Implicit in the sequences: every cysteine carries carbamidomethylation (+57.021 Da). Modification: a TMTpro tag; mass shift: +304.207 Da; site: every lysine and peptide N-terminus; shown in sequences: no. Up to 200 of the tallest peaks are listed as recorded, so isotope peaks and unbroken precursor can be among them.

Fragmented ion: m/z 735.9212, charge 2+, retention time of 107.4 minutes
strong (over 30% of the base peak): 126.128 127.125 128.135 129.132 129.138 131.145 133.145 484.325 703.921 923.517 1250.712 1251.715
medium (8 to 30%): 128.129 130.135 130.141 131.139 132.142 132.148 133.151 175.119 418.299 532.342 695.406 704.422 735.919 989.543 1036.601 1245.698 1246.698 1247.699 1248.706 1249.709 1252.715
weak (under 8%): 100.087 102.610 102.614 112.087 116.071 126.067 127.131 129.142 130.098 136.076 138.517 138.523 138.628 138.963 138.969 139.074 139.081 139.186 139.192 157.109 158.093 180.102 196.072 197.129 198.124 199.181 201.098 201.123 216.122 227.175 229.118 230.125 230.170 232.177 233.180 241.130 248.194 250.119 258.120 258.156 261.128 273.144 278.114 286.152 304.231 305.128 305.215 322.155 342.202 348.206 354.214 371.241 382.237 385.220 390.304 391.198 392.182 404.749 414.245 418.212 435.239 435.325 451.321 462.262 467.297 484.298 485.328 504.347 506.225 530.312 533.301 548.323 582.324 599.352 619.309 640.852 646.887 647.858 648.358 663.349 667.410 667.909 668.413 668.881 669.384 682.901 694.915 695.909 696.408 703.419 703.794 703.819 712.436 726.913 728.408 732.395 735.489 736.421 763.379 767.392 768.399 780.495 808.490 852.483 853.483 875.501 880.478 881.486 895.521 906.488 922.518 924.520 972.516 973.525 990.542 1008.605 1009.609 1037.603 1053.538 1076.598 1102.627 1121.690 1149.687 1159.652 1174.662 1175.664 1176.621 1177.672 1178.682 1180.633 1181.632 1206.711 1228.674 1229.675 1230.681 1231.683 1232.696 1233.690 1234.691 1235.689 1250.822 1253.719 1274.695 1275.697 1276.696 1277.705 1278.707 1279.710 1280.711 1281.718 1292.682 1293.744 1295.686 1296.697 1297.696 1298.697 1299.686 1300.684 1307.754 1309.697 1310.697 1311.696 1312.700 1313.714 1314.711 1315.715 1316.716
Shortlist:
* LNYLDILM[Oxidation]R 0.99
Chemical formula: C60[13C]7H112N14[15N]2O18S
Mass error: +2.8 ppm
Protein match: Integrin alpha-6 (ITGA6, P23229)
Protein positions: 1007-1015
Organism: Homo sapiens
Peak identities: 112.087 -> Imm-R-NH3 | 126.128 -> reporter ion | 127.125 -> reporter ion | 127.131 -> reporter ion | 128.129 -> reporter ion | 128.135 -> reporter ion | 129.132 -> reporter ion | 129.138 -> reporter ion | 129.142 -> reporter ion | 130.135 -> reporter ion | 130.141 -> reporter ion | 131.139 -> reporter ion | 131.145 -> reporter ion | 132.142 -> reporter ion | 132.148 -> reporter ion | 133.145 -> reporter ion | 133.151 -> reporter ion | 136.076 -> Imm-Y | 157.109 -> y1-H2O+ | 158.093 -> y1-NH3+ | 175.119 -> y1+ | 258.156 -> y2-CH4SO+ | 305.128 -> y2-NH3+ | 305.215 -> tag ion | 322.155 -> y2+ | 342.202 -> LDI internal | 371.241 -> y3-CH4SO+ | 390.304 -> a1+ | 391.198 -> NYL internal | 392.182 -> YLD internal | 418.212 -> y3-NH3+ | 418.299 -> b1+ | 435.239 -> y3+ | 484.325 -> y4-CH4SO+ | 485.328 -> y4-CH4SO+ isotope | 504.347 -> a2+ | 506.225 -> NYLD internal | 530.312 -> y4-H2O+ | 532.342 -> b2+ | 548.323 -> y4+ | 599.352 -> y5-CH4SO+ | 663.349 -> y5+ | 667.410 -> a3+ | 668.413 -> a3+ isotope | 695.406 -> b3+ | 696.408 -> b3+ isotope | 703.921 -> prec-CH4SO++ | 704.422 -> prec-CH4SO++ isotope | 712.436 -> y6-CH4SO+ | 726.913 -> prec-H2O++ | 735.919 -> prec++ | 736.421 -> prec++ isotope | 780.495 -> a4+ | 808.490 -> b4+ | 875.501 -> y7-CH4SO+ | 895.521 -> a5+ | 906.488 -> b5-NH3+ | 923.517 -> b5+ | 924.520 -> b5+ isotope | 989.543 -> y8-CH4SO+ | 990.542 -> y8-CH4SO+ isotope | 1008.605 -> a6+ | 1009.609 -> a6+ isotope | 1036.601 -> b6+ | 1037.603 -> b6+ isotope | 1053.538 -> y8+ | 1121.690 -> a7+ | 1149.687 -> b7+ | 1278.707 -> b8-H2O+ | 1279.710 -> b8-H2O+ isotope | 1280.711 -> b8-H2O+ 2nd isotope | 1281.718 -> b8-H2O+ 3rd isotope

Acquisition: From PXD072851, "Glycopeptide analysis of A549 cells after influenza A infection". The sample: organism: Homo sapiens; influenza A virus; strain: A549; material: cells; fraction: F14. Proteolysis was carried out with trypsin. Spectra were acquired by HCD fragmentation.